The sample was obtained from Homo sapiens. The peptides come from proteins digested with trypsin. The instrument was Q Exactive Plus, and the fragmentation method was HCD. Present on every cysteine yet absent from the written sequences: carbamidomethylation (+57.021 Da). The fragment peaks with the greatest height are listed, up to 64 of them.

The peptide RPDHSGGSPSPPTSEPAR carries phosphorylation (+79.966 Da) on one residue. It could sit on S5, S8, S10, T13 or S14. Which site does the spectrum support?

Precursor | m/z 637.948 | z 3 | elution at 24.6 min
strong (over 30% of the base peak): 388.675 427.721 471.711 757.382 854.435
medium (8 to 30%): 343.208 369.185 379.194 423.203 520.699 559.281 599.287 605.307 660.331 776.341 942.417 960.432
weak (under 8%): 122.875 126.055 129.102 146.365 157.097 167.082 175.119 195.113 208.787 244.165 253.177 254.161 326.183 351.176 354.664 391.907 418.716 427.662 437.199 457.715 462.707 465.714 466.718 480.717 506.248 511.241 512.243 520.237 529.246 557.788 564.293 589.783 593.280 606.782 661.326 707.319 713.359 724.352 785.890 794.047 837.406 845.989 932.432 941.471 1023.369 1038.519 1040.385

S8 fits y9 at 941.471 and y10 at 1038.519; the alternative, S10, fails to. ion(s): b5 at 593.280 and b7 at 707.319 | fits: S8 | does not fit: S5. The ion evidence from y8^2 at 427.721, y7 at 757.382 and y8 at 854.435 matches a modified S8 and not a modification on T13. Site assignment: S8 (RPDHSGGS[Phospho]PSPPTSEPAR).

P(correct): 99%
Marked peaks: 175.119 = y1, 195.113 = int(PP), 254.161 = b2, 326.183 = y3-NH3, 343.208 = y3, 351.176 = b3-H2O, 369.185 = b3, 379.194 = y7^2, 388.675 = b8-H3PO4^2, 418.716 = y8-H2O^2, 427.721 = y8^2, 437.199 = b9-H3PO4^2, 480.717 = b10-H3PO4^2, 506.248 = b4, 520.699 = b10-H2O^2, 529.246 = b11-H3PO4^2, 559.281 = y5, 593.280 = b5, 660.331 = y6, 707.319 = b7, 757.382 = y7, 776.341 = b8-H3PO4, 837.406 = y8-NH3, 854.435 = y8, 941.471 = y9, 960.432 = b10-H3PO4, 1038.519 = y10, 1040.385 = b10-H2O